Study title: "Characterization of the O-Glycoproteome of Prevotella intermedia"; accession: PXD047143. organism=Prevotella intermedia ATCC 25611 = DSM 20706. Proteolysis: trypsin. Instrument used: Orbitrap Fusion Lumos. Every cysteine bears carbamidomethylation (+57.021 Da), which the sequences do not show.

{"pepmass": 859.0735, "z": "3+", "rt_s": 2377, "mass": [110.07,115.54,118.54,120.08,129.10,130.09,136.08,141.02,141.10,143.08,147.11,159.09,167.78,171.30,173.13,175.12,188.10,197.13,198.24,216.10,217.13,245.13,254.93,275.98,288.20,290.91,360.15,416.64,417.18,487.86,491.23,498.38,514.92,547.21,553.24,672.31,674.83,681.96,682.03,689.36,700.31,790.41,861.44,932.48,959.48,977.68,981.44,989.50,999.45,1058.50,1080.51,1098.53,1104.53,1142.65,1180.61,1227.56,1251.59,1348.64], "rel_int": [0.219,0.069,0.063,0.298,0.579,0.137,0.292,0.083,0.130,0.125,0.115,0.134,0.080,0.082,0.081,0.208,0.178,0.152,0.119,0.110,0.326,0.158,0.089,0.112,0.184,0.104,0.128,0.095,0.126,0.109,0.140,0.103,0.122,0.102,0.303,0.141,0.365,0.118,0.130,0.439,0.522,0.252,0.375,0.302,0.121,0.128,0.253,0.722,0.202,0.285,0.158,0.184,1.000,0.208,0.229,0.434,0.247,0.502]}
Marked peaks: 175.12 is y1+ +R; 288.20 is y2+ +I; 689.36 is y7+; 790.41 is y8+ +T; 861.44 is y9+ +A; 932.48 is y10+ +A; 989.50 is y11+ +G; 1104.53 is y12+ +N(deam); 1251.59 is y13+ +F; 1348.64 is y14+ +P; 674.83 is y14++; 553.24 is b5+; 700.31 is b6+ +F; 999.45 is b9+ +PTT; 1098.53 is b10+ +V; 1227.56 is b11+ +E; 981.44 is b9-H2O+; 491.23 is b9-H2O++; 1080.51 is b10-H2O+; 672.31 is a6+; 143.08 is int AA; 216.10 is int GTG; 217.13 is int FP-CO; 245.13 is int FP; 360.15 is int PFN(deam); 417.18 is int PFN(deam)G; 110.07 is imm H; 120.08 is imm F
Peptide candidates:
#1 AETHNFPTTVEPFN(deam)GAATGTGGEIR: 99%
Modifications: deamidation on N14 | Calculated mass: 2574.1987 Da | Precursor error: +0.0 ppm | Matched intensity: 66% | Backbone bonds with an ion: 14 of 24 | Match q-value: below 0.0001 | Source protein: Phosphoribosylformylglycinamidine synthase (purL, A0A2G8IAN7) | Location: 246-270 | Observed mass: 2574.199 Da | Order not fixed by the main ion series: A1-N5, P7-T9, G19-E23